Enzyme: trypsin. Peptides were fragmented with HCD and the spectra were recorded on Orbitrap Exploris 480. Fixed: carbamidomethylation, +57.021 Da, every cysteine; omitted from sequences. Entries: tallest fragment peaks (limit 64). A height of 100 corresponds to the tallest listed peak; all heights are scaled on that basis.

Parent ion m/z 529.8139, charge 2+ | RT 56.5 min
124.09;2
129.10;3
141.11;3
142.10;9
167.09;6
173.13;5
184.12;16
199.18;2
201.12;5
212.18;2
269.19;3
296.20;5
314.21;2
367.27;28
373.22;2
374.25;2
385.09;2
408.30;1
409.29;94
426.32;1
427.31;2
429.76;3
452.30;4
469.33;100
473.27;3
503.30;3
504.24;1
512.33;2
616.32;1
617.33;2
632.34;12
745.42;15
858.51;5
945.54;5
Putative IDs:
  LSIIEEARK	0.98
Calculated mass: 1057.6132 Da
Precursor error: +0.1 ppm
Measured neutral mass: 1057.613 Da
Stretches of unproven order: A7-K9
Assignments: 129.10 = y1-H2O | 173.13 = a2 | 201.12 = b2 | 296.20 = b3-H2O | 314.21 = b3 | 373.22 = y6++ | 374.25 = y3 | 429.76 = y7++ | 473.27 = y8++ | 503.30 = y4 | 632.34 = y5 | 745.42 = y6 | 858.51 = y7 | 945.54 = y8